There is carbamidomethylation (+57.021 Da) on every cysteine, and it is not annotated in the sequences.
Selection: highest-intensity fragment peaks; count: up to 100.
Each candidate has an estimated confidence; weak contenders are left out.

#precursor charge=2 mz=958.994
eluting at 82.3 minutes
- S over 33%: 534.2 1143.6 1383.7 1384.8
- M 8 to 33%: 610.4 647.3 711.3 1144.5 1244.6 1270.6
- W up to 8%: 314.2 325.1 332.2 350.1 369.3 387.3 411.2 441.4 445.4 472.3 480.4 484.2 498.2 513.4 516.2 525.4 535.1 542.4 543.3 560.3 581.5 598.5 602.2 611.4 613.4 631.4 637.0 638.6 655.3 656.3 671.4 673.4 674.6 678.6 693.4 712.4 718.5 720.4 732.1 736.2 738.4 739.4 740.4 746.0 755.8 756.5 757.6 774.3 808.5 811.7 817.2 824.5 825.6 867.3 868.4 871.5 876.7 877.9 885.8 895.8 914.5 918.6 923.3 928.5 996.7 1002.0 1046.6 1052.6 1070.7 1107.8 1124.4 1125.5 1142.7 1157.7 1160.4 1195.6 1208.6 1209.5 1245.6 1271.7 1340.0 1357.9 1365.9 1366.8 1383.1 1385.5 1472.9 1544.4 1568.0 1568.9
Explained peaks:
- y5, 534.2
- y6, 647.3
- y10, 1046.6
- y11, 1143.6
- y12, 1244.6
- y14, 1472.9
- b6, 560.3
- b7, 673.4
- b8, 774.3
- b12, 1157.7
- b13, 1270.6
- b14, 1383.7
- b16, 1568.0
- y5-H2O, 516.2
- b6-H2O, 542.4
- b7-H2O, 655.3
- b8-H2O, 756.5
- b14-H2O, 1365.9
- b14-NH3, 1366.8
- y5 isotope, 535.1
- b7 isotope, 674.6
- y11 isotope, 1144.5
- y12 isotope, 1245.6
- b13 isotope, 1271.7
- b14 isotope, 1384.8
- b16 isotope, 1568.9
Assignment: TSANADITPKASLLPSTTE - confident
Explained intensity: 66%
Observed mass: 1915.973 Da
Residues whose order the peaks leave open: T1-A5, K10-S12, P15-S16, T17-E19

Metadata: The sample under study is from Schizosaccharomyces pombe OY26. The sample: strain: oy26; material: whole cell lysate; extract: in-gel digest with GluC. The protein sample was treated with Glu-C for digestion. Fragmentation by CID; spectra measured on LTQ Orbitrap Elite. Fragment m/z values are accurate only to about 0.5.